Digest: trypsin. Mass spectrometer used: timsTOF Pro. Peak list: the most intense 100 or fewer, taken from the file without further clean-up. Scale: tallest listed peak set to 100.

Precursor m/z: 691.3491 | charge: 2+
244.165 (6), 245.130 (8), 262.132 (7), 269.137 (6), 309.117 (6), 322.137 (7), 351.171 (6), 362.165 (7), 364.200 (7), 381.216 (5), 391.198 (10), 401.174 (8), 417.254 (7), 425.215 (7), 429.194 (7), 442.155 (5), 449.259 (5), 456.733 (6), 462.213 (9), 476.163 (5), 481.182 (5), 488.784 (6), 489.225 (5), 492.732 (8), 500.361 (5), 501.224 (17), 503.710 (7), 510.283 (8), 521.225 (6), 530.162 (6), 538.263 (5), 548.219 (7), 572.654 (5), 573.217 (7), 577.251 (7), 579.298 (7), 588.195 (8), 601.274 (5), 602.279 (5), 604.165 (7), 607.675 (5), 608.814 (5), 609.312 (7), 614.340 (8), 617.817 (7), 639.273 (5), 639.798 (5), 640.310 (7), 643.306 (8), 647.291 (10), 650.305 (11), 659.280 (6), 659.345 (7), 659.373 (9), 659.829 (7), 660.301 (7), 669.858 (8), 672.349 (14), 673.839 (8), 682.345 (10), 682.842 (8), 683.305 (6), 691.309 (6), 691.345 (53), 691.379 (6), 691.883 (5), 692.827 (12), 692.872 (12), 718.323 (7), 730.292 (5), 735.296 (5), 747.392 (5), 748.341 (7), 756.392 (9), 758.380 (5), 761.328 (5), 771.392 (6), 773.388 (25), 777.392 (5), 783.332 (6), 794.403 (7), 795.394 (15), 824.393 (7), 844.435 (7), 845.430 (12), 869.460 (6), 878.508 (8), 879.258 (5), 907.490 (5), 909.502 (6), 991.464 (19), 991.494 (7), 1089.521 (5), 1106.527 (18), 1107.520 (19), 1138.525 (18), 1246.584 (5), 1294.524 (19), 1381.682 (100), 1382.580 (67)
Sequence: FKDFATSHGFPK
P(correct): 99%
PTMs: none | Chemical formula: C66H92N16O17 | Intensity explained: 33% | Bonds covered: 8 of 11 | Source protein: Prostaglandin D2 synthase a (GSONMT00019922001, A0A060YCP1) | Neutral mass: 1380.684 Da | Residues the ladder does not order: S7-G9, P11-K12
Peak identities:
- 1381.682: parent
- 691.345: parent^2
- 773.388: y7
- 991.464: b9
- 1106.527: y10
- 1138.525: b10
- 672.349: y6
- 391.198: b3
- 682.345: parent-H2O^2
- 682.842: parent-H2O^2 M+1
- 844.435: y8
- 609.312: b5
- 617.817: y11^2
- 991.494: y9
- 244.165: y2
- 608.814: y11-H2O^2
- 1089.521: y10-NH3
- 538.263: b4